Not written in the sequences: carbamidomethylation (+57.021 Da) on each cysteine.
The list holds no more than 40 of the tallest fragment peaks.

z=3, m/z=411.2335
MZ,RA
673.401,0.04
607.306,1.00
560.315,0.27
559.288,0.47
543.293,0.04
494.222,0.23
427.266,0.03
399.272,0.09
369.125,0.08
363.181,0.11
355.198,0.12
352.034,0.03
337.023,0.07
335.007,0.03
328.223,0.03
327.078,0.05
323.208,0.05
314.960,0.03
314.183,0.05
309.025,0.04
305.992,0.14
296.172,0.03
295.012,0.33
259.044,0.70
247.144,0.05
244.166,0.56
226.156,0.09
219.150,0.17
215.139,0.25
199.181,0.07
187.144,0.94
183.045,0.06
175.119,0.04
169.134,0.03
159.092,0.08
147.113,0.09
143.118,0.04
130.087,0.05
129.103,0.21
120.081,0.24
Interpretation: FVKNALWEPK
Conf.: very high, 99%
Mods: none
Formula: C60H90N14O14
Theoretical neutral mass: 1230.6761 Da
Mass error: +2.1 ppm
Backbone bonds with an ion: 5 of 9
Taxon: Homo sapiens
Fragment assignments:
147.113: y1
244.166: y2
559.288: y4
247.144: b2
560.315: b5
673.401: b6
543.293: b9^2
129.103: y1-H2O
130.087: y1-NH3
226.156: y2-H2O
355.198: y3-H2O
219.150: a2
314.183: internal KNA
427.266: internal KNAL
120.081: imm F
159.092: imm W

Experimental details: Biological source: Homo sapiens. The peptides result from digestion with trypsin. Fragmentation by HCD.